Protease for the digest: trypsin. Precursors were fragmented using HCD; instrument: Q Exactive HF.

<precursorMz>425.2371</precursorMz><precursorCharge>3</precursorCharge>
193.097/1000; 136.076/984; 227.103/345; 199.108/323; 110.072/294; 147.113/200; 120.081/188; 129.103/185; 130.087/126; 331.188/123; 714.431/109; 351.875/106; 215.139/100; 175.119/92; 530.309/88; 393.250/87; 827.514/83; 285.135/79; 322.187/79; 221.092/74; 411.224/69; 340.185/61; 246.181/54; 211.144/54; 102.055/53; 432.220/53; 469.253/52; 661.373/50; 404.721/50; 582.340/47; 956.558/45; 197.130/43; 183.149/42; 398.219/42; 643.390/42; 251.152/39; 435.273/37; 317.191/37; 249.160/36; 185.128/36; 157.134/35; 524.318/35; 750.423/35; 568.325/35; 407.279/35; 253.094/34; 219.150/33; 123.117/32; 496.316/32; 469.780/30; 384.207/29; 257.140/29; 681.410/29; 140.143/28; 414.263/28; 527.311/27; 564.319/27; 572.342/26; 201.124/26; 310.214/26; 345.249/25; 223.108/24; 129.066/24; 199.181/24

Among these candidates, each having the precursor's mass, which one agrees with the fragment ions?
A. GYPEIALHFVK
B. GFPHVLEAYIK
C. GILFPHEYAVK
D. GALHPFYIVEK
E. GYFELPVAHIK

Choice A, GYPEIALHFVK.

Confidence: very strong, 99%
Annotation:
ion	m/z
imm(E)	102.055
imm(H)	110.072
imm(F)	120.081
y1-H2O	129.103
y1-NH3	130.087
imm(Y)	136.076
y1	147.113
IA-CO internal	157.134
IA internal	185.128
a2	193.097
y3(2+)	197.130
PE-CO internal	199.108
b2	221.092
PE internal	227.103
y2	246.181
LH internal	251.152
HF-CO internal	257.140
HF internal	285.135
ALH internal	322.187
PEI internal	340.185
y9(3+)	351.875
HFV internal	384.207
y3	393.250
LHF internal	398.219
PEIA internal	411.224
y7(2+)	414.263
IALH internal	435.273
ALHF internal	469.253
y8-H2O(2+)	469.780
y9(2+)	527.311
y4	530.309
y5	643.390
y6	714.431
y7	827.514
y8	956.558